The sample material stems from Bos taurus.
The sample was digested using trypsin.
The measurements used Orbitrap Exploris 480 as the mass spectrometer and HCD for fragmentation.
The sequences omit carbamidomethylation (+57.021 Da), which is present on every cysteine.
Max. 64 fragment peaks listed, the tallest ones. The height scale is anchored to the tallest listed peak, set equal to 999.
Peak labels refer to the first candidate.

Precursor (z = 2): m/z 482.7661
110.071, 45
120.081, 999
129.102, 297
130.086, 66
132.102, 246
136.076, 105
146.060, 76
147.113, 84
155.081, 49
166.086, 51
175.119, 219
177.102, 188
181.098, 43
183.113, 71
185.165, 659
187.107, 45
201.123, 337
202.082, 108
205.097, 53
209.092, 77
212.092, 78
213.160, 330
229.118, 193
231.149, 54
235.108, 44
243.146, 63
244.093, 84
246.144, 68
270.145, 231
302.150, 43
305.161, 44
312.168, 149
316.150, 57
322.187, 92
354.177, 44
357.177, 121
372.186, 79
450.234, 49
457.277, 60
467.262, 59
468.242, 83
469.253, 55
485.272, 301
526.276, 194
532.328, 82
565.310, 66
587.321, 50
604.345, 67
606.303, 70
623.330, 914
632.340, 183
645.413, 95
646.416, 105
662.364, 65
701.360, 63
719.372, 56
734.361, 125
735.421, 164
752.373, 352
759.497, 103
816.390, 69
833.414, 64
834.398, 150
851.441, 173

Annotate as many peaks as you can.
120.081 imm. F, 623.330 y5, 185.165 a2, 752.373 y6, 201.123 int(VE-CO), 213.160 b2, 175.119 y1, 526.276 y4, 229.118 int(VE), 177.102 int(GF-CO), 851.441 y7, 312.168 y5++, 734.361 y6-H2O, 322.187 y2, 606.303 y5-NH3, 469.253 y3, 205.097 int(GF), 155.081 int(PG), 305.161 y2-NH3, 302.150 int(PGF)

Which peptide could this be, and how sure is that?
IVEPGFFR [secure]